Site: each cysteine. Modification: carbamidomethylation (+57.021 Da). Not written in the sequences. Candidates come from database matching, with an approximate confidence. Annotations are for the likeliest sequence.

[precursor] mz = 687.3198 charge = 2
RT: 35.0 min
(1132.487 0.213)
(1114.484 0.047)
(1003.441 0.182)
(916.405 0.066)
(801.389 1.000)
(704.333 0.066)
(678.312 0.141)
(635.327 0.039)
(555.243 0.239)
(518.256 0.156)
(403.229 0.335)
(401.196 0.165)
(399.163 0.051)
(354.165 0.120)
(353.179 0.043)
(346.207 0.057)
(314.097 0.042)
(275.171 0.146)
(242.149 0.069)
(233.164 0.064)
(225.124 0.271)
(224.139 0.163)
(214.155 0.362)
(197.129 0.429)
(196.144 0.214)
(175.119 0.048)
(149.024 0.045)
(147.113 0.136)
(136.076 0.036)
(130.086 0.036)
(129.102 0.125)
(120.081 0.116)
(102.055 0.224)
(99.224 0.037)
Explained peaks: {"y1": 147.113, "y3": 275.171, "y4": 346.207, "y5": 403.229, "y6": 518.256, "y7": 704.333, "y8": 801.389, "y8²⁺": 401.196, "y9": 916.405, "y10": 1003.441, "y11": 1132.487, "b2": 242.149, "y1-H2O": 129.102, "y1-NH3": 130.086, "y11-H2O": 1114.484, "b2-H2O": 224.139, "b2-NH3": 225.124, "b3-H2O": 353.179, "b3-NH3": 354.165, "b5-H2O": 555.243, "a2": 214.155, "precursor-H2O²⁺": 678.312, "internal DPW": 399.163, "imm(E)": 102.055}
Proposed peptide: QLESDPWDGAGAK
How sure: 0.99
PTMs: none
Formula: C59H88N16O22
Monoisotopic mass: 1372.6259 Da
Error: -0.6 ppm
Bond coverage: 10 of 12
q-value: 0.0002
Order not fixed by the main ion series: Q1-L2, G11-A12

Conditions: Digested with trypsin. Acquisition was done on Q Exactive HF.